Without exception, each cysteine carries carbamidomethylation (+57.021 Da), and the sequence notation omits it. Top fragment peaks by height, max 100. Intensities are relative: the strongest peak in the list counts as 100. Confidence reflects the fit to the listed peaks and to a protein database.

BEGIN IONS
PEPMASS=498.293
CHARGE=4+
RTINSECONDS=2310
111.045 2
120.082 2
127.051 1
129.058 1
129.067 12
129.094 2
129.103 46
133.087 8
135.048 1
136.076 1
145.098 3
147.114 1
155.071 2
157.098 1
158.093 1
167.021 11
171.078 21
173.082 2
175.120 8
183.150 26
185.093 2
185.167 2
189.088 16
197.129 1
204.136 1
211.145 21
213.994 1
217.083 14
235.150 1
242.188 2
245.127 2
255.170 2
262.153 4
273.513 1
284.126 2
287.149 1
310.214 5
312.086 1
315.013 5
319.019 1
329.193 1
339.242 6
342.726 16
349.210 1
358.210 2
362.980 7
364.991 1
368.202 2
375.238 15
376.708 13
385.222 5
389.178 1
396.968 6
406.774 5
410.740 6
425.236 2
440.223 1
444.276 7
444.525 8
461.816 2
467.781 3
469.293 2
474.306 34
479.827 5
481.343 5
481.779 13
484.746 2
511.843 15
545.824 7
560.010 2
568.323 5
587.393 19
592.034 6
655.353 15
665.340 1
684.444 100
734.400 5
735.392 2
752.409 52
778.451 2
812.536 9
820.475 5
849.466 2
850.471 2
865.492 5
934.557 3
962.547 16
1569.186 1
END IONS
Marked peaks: 175.120 (y1 +R); 262.153 (y2 +S); 375.238 (y3 +L); 474.306 (y4 +V); 587.393 (y5 +L); 684.444 (y6 +P); 342.726 (y6²⁺); 812.536 (y7 +K); 406.774 (y7²⁺); 511.843 (y9²⁺ +PL); 592.034 (y16³⁺); 444.276 (y16⁴⁺); 217.083 (b2 +TD); 484.746 (b9²⁺); 158.093 (y1-NH3); 245.127 (y2-NH3); 358.210 (y3-NH3); 189.088 (a2); 284.126 (internal PAD); 310.214 (internal PLV); 339.242 (internal PLK); 469.293 (internal PSKR); 444.525 (y16⁴⁺ M+1)
Peptide candidates:
* TDPSKRPADPLKPLVLSR	almost certain
Molecular formula: C88H152N26O26 | Theoretical neutral mass: 1989.1371 Da | Matched intensity: 44% | Cleavages seen: 9 of 17 | Protein: Dynein regulatory complex protein 10 (IQCD, Q96DY2) | Location: 24-41 | Species: Homo sapiens | Precursor neutral mass: 1989.143 Da | Order not fixed by the main ion series: T1-D2, P3-D9, P10-L11

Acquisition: The sample originates from Homo sapiens. Peptides were generated by digestion with trypsin. Fragmentation was done with HCD.